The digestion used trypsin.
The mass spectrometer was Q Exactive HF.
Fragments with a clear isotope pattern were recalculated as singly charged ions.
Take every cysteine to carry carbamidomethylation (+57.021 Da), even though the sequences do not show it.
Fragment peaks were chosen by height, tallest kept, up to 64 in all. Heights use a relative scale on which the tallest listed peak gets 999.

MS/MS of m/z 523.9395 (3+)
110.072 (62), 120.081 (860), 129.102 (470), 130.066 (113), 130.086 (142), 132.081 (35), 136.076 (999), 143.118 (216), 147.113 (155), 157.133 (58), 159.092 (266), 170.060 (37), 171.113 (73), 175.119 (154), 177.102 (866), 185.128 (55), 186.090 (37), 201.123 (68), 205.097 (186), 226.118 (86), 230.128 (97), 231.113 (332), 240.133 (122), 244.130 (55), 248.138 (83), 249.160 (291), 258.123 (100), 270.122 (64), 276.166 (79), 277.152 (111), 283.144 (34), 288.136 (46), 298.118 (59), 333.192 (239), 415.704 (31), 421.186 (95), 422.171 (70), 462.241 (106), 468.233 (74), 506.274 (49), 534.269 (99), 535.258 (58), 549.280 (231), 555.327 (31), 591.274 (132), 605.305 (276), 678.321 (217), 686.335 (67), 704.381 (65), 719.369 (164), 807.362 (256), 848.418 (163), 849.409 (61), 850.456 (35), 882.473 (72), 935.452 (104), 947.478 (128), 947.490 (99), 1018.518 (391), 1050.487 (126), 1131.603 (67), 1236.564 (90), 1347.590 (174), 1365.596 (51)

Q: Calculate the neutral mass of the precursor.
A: Multiplying (m/z − 1.00728) by 3 gives a neutral mass of 1568.797 Da.

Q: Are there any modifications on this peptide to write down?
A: No modification to report.

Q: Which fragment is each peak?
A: y1 147.113 | y2 333.192 | y3 462.241 | y4 591.274 | y5 719.369 | y6 848.418 | y7 947.478 | y8 1018.518 | y9 1131.603 | y1-H2O 129.102 | y1-NH3 130.086 | y6-H2O 2+ 415.704 | b2-H2O 258.123 | b3-H2O 421.186 | b3-NH3 422.171 | b4-H2O 534.269 | b4-NH3 535.258 | b5-H2O 605.305 | b6-H2O 704.381 | a2 248.138 | int. AV-CO 143.118 | int. IA-CO 157.133 | int. AV 171.113 | int. IA 185.128 | int. YI-CO 249.160 | int. YI 277.152 | immonium F 120.081 | immonium Y 136.076 | immonium W 159.092

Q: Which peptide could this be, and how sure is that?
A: QFYIAVEKEEWK
Reliability: good

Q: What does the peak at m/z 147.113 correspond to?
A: At m/z 147.113: y1, corresponding to the last residue (K), charge 1+.

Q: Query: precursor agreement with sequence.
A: Theory gives m/z 523.9364; the error is then +5.8 ppm.